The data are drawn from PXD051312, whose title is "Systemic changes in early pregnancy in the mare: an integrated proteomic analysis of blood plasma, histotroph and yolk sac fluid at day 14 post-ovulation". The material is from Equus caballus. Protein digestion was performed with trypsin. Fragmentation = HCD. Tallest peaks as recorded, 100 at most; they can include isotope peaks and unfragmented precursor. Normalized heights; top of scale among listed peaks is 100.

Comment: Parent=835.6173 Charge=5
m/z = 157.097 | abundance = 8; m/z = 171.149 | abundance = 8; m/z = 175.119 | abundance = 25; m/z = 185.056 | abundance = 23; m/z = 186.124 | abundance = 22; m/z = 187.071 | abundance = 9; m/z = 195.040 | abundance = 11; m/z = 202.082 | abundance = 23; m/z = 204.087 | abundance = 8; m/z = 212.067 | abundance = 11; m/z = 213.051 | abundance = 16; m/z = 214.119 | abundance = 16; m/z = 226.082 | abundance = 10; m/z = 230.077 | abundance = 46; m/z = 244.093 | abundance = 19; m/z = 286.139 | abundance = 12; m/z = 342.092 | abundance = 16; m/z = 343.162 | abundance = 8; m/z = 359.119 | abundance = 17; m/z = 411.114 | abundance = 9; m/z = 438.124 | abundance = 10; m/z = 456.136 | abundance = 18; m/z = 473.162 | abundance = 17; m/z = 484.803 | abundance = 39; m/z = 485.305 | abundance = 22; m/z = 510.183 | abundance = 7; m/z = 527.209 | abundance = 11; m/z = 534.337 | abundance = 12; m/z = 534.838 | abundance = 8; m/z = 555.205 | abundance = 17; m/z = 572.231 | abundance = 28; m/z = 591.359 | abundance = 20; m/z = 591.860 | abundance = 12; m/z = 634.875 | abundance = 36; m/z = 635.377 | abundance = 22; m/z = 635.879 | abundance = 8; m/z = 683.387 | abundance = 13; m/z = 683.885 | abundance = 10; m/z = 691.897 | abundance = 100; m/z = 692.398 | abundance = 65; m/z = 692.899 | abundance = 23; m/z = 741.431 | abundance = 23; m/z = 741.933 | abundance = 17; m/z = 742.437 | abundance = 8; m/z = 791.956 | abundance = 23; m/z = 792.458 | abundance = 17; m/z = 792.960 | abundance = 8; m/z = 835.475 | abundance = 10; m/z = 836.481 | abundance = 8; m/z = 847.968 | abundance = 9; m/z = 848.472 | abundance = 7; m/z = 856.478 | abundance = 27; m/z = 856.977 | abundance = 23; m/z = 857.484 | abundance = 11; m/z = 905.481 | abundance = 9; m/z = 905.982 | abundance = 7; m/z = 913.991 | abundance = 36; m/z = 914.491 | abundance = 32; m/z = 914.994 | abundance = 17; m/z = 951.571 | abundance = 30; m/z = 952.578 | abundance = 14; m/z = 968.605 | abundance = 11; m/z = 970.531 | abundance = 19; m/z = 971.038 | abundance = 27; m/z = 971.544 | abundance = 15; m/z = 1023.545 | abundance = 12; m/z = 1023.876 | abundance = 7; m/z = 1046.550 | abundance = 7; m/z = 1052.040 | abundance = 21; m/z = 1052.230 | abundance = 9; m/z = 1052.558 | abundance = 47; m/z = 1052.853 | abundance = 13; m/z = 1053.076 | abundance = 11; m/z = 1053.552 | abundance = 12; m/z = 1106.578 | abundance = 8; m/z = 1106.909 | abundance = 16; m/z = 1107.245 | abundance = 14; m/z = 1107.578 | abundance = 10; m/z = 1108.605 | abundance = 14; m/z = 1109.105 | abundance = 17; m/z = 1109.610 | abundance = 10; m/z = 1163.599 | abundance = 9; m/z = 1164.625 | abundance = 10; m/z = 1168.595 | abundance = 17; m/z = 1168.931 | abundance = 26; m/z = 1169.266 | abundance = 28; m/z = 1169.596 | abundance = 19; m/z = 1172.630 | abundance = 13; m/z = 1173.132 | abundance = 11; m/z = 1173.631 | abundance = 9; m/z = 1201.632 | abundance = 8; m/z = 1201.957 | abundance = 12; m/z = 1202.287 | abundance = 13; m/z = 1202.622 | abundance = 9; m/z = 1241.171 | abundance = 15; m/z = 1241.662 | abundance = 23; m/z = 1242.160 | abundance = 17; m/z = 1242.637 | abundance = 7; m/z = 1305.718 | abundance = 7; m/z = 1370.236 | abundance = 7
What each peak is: 175.119 y1 +R, 968.605 y8, 484.803 y8^2, 534.337 y9^2 +V, 591.359 y10^2 +N, 634.875 y11^2 +S, 691.897 y12^2 +N, 741.431 y13^2 +V, 791.956 y14^2 +T, 856.478 y15^2 +E, 913.991 y16^2 +D, 970.531 y17^2 +I, 1108.605 y19^2 +LY, 1172.630 y20^2 +Q, 1241.171 y21^2 +H, 1052.230 y27^3, 1106.578 y28^3 +Y, 1168.595 y30^3 +GE, 1201.632 y31^3 +V, 230.077 b2 +DN, 359.119 b3 +E, 473.162 b4 +N, 572.231 b5 +V, 951.571 y8-NH3, 683.387 y12-NH3^2, 847.968 y15-NH3^2, 905.481 y16-NH3^2, 212.067 b2-H2O, 213.051 b2-NH3, 342.092 b3-NH3, 456.136 b4-NH3, 555.205 b5-NH3, 202.082 a2, 157.097 int. VG, 186.124 int. NV-CO, 187.071 int. GE, 214.119 int. NV, 226.082 int. NE-H2O, 244.093 int. NE, 286.139 int. VGE, 343.162 int. ENV, 485.305 y8^2 iso1, 534.838 y9^2 iso1, 591.860 y10^2 iso1, 635.377 y11^2 iso1, 635.879 y11^2 iso2, 683.885 y12-NH3^2 iso1, 692.398 y12^2 iso1, 692.899 y12^2 iso2, 741.933 y13^2 iso1, 742.437 y13^2 iso2, 792.458 y14^2 iso1, 792.960 y14^2 iso2, 848.472 y15-NH3^2 iso1, 856.977 y15^2 iso1, 857.484 y15^2 iso2, 905.982 y16-NH3^2 iso1, 914.491 y16^2 iso1, 914.994 y16^2 iso2, 952.578 y8-NH3 iso1, 971.038 y17^2 iso1, 971.544 y17^2 iso2, 1106.909 y28^3 iso1, 1107.245 y28^3 iso2, 1107.578 y28^3 iso3, 1109.105 y19^2 iso1, 1109.610 y19^2 iso2, 1168.931 y30^3 iso1, 1169.266 y30^3 iso2, 1169.596 y30^3 iso3, 1173.132 y20^2 iso1, 1173.631 y20^2 iso2, 1201.957 y31^3 iso1, 1202.287 y31^3 iso2, 1202.622 y31^3 iso3, 1241.662 y21^2 iso1, 1242.160 y21^2 iso2
First choice: DNENVVGEYSSELEKHQLYIDETVNSNVPTNIRVLR
Conf.: 99%
Modifications: none | Elemental formula: C179H285N51O64 | Error: -2.7 ppm | Bond coverage: 21 of 35 | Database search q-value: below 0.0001 | Protein match: Fibrinogen beta chain (FGB, F6PH38) | Organism: Equus caballus | Measured neutral mass: 4173.050 Da | Residues the ladder does not order: D1-N2, G7-E8, S10-K15, L18-Y19, P29-L35